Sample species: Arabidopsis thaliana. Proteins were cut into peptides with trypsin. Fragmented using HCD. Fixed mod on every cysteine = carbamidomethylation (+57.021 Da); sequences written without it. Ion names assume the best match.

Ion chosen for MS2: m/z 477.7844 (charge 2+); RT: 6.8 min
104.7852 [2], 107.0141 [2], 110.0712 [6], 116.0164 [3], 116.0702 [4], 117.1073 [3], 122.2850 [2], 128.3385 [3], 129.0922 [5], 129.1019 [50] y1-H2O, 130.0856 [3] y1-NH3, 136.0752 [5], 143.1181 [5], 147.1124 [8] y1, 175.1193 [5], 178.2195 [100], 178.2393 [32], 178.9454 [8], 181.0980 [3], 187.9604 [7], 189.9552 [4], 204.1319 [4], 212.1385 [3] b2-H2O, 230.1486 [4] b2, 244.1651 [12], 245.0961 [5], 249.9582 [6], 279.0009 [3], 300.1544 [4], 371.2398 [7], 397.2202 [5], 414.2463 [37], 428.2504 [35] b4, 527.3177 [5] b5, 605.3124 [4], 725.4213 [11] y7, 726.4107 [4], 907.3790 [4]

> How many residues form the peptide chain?
Number of residues: 9.

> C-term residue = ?
Lysine, i.e. K.

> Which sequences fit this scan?
TKPTVPPSK
Probability correct: 95%

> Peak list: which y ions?
y1 and y7.